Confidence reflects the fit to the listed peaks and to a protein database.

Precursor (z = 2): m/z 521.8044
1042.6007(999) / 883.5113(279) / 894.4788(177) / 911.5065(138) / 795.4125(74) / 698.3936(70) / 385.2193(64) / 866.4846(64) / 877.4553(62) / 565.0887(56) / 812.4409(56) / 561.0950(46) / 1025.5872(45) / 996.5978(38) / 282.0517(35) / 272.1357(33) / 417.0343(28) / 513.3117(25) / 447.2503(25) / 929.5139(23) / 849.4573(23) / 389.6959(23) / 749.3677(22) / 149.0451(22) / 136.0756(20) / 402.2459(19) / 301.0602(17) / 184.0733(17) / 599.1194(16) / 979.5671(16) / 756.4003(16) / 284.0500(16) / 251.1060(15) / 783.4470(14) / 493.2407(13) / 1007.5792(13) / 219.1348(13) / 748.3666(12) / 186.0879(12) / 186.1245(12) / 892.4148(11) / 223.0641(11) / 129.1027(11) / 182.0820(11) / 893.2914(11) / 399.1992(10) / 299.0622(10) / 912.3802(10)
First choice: RDIKGQNVL - confident, 99%
Theoretical neutral mass: 1041.5931 Da; Explained intensity: 71%; Bonds covered: 6 of 8; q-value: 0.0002; Residues whose order the peaks leave open: R1-D2, G5-Q6
Annotated peaks: b2 272.14; b3 385.22; b4 513.31; b6 698.39; b7 812.44; b8 911.51; b7-NH3 795.41; b8-NH3 894.48; b8-H2O(2+) 447.25; a8 883.51; precursor 1042.60; int(GQNV) 399.20

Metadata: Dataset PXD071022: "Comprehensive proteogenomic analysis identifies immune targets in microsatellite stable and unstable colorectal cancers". Sample: Homo sapiens. The sample: material: primary tumor tissue (large intestine); clinical group: colorectal adenocarcinoma; extract: HLA class I peptides (W6/32 immunoprecipitation). Protease treatment was omitted before the peptides were measured. Mass spectrometer: Orbitrap Ascend.